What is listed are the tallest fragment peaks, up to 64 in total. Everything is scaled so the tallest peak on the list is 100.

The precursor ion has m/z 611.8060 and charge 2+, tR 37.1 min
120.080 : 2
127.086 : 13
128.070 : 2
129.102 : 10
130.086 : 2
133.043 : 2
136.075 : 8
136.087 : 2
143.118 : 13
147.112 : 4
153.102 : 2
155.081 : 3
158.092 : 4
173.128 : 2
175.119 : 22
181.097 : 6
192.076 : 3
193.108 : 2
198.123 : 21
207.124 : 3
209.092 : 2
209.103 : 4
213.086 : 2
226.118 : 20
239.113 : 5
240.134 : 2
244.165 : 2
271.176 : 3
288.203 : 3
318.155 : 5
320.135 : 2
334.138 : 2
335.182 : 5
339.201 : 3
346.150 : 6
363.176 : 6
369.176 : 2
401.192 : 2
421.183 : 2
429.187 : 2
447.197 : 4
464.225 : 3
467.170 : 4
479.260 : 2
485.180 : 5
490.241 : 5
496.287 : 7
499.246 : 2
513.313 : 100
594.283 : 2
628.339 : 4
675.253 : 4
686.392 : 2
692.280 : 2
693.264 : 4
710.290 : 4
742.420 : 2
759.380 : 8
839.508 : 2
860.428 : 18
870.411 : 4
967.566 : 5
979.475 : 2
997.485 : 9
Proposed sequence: (+26)-QAHTMDPQLR
Est. probability: 85%
Alternatives: none close
Calculated mass: 1221.5924 Da | Mass error: +4.1 ppm | Bond coverage: 8 of 9 | Organism: Homo sapiens | Measured neutral mass: 1221.597 Da
Labelled peaks:
120.080 : 2 "?"
127.086 : 13 "a1"
128.070 : 2 "?"
129.102 : 10 "?"
130.086 : 2 "?"
133.043 : 2 "?"
136.075 : 8 "?"
136.087 : 2 "?"
143.118 : 13 "?"
147.112 : 4 "?"
153.102 : 2 "?"
155.081 : 3 "b1"
158.092 : 4 "y1-NH3"
173.128 : 2 "?"
175.119 : 22 "y1"
181.097 : 6 "?"
192.076 : 3 "?"
193.108 : 2 "?"
198.123 : 21 "a2"
207.124 : 3 "?"
209.092 : 2 "b2-NH3"
209.103 : 4 "int AH"
213.086 : 2 "int DP"
226.118 : 20 "b2"
239.113 : 5 "int HT"
240.134 : 2 "?"
244.165 : 2 "?"
271.176 : 3 "y2-NH3"
288.203 : 3 "y2"
318.155 : 5 "?"
320.135 : 2 "?"
334.138 : 2 "?"
335.182 : 5 "a3"
339.201 : 3 "int PQL"
346.150 : 6 "b3-NH3"
363.176 : 6 "b3"
369.176 : 2 "?"
401.192 : 2 "?"
421.183 : 2 "?"
429.187 : 2 "?"
447.197 : 4 "b4-NH3"
464.225 : 3 "b4"
467.170 : 4 "?"
479.260 : 2 "?"
485.180 : 5 "int HTMD"
490.241 : 5 "y8-H2O 2+"
496.287 : 7 "y4-NH3"
499.246 : 2 "y8 2+"
513.313 : 100 "y4"
594.283 : 2 "?"
628.339 : 4 "y5"
675.253 : 4 "?"
686.392 : 2 "?"
692.280 : 2 "b6-H2O"
693.264 : 4 "b6-NH3"
710.290 : 4 "b6"
742.420 : 2 "?"
759.380 : 8 "y6"
839.508 : 2 "?"
860.428 : 18 "y7"
870.411 : 4 "?"
967.566 : 5 "?"
979.475 : 2 "y8-H2O"
997.485 : 9 "y8"

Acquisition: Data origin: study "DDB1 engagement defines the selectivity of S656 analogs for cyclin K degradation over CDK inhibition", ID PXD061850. Material from Homo sapiens was analysed. OCI-AML5 cells treated with DMSO or 8 µM S656 for 5 h, lysed in Triton X-100 buffer, trypsin digested; Q Exactive HF with FAIMS stepping six compensation voltages, m/z 540-661 window; PEAKS X Pro and DEP analysis. Sample conditions: strain: OCI-AML5; material: cells. Enzyme used for proteolysis: trypsin. The fragmentation method was HCD, and the measurements were made on Q Exactive HF.